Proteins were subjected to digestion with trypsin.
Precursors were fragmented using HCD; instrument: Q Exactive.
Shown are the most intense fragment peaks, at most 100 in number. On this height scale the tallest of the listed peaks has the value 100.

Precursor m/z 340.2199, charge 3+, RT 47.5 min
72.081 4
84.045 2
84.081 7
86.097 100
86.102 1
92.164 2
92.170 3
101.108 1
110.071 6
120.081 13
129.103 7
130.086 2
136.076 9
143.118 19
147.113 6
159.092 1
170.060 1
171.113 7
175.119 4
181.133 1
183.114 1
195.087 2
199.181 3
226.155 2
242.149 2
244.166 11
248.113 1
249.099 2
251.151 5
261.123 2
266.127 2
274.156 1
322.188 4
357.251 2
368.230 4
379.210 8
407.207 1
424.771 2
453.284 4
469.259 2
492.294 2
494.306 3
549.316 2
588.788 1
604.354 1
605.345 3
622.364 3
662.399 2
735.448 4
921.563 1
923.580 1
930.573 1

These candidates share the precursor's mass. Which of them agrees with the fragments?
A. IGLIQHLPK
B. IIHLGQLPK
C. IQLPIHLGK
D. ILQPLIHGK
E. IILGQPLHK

A, which is IGLIQHLPK.

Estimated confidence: very strong
Fragment assignments: y1 at 147.113, y2 at 244.166, y3 at 357.251, y4 at 494.306, y5 at 622.364, y6 at 735.448, y6++ at 368.230, y7++ at 424.771, y8++ at 453.284, b2 at 171.113, b6 at 662.399, y1-H2O at 129.103, y1-NH3 at 130.086, y2-H2O at 226.155, y5-NH3 at 605.345, a2 at 143.118, int(IQ) at 242.149, int(HL) at 251.151, int(QH) at 266.127, int(IQH) at 379.210, int(LIQH) at 492.294, immonium Q-NH3 at 84.045, immonium K-NH3 at 84.081, immonium L/I at 86.097, immonium K at 101.108, immonium H at 110.071